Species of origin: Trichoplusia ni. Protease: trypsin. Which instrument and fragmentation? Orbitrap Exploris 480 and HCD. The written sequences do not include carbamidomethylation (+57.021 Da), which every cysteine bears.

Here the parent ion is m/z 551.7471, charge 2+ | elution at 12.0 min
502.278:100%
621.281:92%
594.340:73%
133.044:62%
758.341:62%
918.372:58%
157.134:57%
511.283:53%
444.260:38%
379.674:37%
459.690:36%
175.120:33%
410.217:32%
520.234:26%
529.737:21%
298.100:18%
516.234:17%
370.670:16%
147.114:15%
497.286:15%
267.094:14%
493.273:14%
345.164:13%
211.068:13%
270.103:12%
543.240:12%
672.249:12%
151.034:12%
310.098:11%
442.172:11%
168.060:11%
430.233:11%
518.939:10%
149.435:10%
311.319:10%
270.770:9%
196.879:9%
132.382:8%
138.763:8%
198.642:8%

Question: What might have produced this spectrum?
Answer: ALCHTCNAR (99%)

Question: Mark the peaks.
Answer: y1 +R (175.120) | y4 +CNA (520.234) | y5 +T (621.281) | y6 +H (758.341) | y6++ (379.674) | y7 +C (918.372) | y7++ (459.690) | y8++ +L (516.234) | b3 +ALC (345.164) | y6-H2O++ (370.670) | a2 (157.134) | precursor-NH3++ (543.240) | internal CH-CO (270.103) | internal CH (298.100) | imm. C(cam) (133.044)

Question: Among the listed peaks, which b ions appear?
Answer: b3.

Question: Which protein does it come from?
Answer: LIM domain-containing protein (LOC113496330, A0A7E5VSH9), residues 120 to 128.

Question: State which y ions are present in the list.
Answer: y1, y4, y5, y6, y7 and y8.